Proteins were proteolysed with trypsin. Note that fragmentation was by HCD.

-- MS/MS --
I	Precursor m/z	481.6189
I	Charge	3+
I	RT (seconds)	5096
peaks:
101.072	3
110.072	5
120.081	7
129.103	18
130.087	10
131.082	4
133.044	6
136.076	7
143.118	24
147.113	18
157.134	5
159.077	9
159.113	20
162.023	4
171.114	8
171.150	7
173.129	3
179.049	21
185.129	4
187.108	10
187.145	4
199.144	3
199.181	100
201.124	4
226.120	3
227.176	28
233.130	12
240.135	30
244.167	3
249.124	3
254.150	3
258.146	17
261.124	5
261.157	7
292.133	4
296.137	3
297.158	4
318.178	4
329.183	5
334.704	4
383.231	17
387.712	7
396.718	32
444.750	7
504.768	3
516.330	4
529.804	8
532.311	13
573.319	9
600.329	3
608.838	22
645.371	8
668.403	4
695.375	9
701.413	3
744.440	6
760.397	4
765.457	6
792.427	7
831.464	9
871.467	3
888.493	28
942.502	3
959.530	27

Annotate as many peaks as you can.
m/z 147.113: y1 +K
m/z 261.157: y2 +N
m/z 131.082: y2^2+
m/z 516.330: y4 +RV
m/z 645.371: y5 +E
m/z 744.440: y6 +V
m/z 831.464: y7 +S
m/z 888.493: y8 +G
m/z 444.750: y8^2+
m/z 959.530: y9 +A
m/z 529.804: y10^2+ +V
m/z 573.319: y11^2+ +S
m/z 608.838: y12^2+ +A
m/z 227.176: b2 +LI
m/z 129.103: y1-18
m/z 130.087: y1-17
m/z 871.467: y8-17
m/z 942.502: y9-17
m/z 600.329: y12-17^2+
m/z 199.181: a2
m/z 143.118: VA-28 internal
m/z 157.134: IA-28 internal
m/z 159.077: AS internal
m/z 159.113: SV-28 internal
m/z 171.114: VA internal
m/z 185.129: IA internal
m/z 187.108: SV internal
m/z 240.135: ASV-18 internal
m/z 258.146: ASV internal
m/z 329.183: ASVA internal

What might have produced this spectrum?
LIASVAGSVERVNK (high)